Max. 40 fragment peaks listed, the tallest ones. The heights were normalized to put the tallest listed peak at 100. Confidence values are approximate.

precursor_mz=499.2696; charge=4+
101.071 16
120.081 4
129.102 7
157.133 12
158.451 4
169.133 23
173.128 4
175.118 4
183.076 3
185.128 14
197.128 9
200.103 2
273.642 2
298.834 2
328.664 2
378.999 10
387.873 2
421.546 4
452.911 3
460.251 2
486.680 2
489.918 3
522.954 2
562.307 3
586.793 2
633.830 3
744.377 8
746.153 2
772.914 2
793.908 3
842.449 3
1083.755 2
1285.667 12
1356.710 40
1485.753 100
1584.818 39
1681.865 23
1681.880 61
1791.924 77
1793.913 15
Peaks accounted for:
101.071	Imm-Q
120.081	Imm-F
157.133	a2+
169.133	int(PV-CO)
175.118	y1+
185.128	b2+
197.128	int(PV)
200.103	int(AQ)
273.642	y4++
328.664	y5-H2O++
452.911	y11+++
586.793	y9++
1285.667	y10+
1356.710	y11+
1485.753	y12+
1584.818	y13+
1681.880	y14+
1791.924	y15-H2O+
Putative peptide: LAQPVEAINRVEQHFSR (confidence 0.99)
Modified residues: none
Molecular formula: C87H140N28O26
Monoisotopic mass: 1993.0494 Da
Bonds covered: 9 of 16
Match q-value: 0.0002
Measured neutral mass: 1993.049 Da

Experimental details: Sample species: Escherichia coli. Conditions of this sample: strain: chi1488 (minicell-producing); material: minicells (cell poles); extract: anti-GFP pull-down of MS2-GFP-bound RNA, on-bead tryptic digest. Protease: trypsin. The mass spectrometer used for acquisition was Q Exactive Plus. Processing: isotope clusters collapsed and converted to charge 1; other peaks left as measured.